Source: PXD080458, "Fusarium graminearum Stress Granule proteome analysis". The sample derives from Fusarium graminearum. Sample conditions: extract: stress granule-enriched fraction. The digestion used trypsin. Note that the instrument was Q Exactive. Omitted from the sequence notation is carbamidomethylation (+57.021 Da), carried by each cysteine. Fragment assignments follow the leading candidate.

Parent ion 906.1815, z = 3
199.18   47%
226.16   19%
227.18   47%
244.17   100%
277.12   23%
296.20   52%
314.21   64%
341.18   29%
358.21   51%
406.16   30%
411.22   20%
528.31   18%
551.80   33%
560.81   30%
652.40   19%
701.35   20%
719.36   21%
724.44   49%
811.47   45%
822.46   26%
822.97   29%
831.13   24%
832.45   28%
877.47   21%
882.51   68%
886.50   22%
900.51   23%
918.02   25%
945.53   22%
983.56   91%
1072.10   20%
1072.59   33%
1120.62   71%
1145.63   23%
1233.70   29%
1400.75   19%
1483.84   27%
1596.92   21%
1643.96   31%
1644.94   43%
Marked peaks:
  244.17 y(2) +PK
  358.21 y(3) +N
  528.31 y(5) +AV
  724.44 y(7) +PV
  811.47 y(8) +S
  882.51 y(9) +A
  983.56 y(10) +T
  1120.62 y(11) +H
  560.81 y(11)^2+
  1233.70 y(12) +I
  822.46 y(16)^2+
  886.50 y(17)^2+ +K
  1072.10 y(20)^2+ +EEL
  1145.63 y(21)^2+ +F
  227.18 b(2) +LL
  314.21 b(3) +S
  832.45 b(7)
  945.53 b(8) +L
  1483.84 b(13)
  1596.92 b(14) +I
  918.02 b(16)^2+ +HT
  226.16 y(2)-H2O
  341.18 y(3)-NH3
  551.80 y(11)-H2O^2+
  296.20 b(3)-H2O
  199.18 a(2)
  900.51 prec-NH3^3+
  277.12 internal FE
  406.16 internal FEE
  411.22 internal PDVV
  822.97 y(16)^2+ isotope
  1072.59 y(20)^2+ isotope
Peptide matches:
1) LLSLFEELKPDVVIHTASPVAVNPK, probability 0.99
From protein: Sterol-4-alpha-carboxylate 3-dehydrogenase ERG26, decarboxylating (FUG_LOCUS257675, A0A4U9EP75)
Neutral mass: 2715.523 Da
Order taken from the database: P10-V13, P19-V20, A21-V22, P24-K25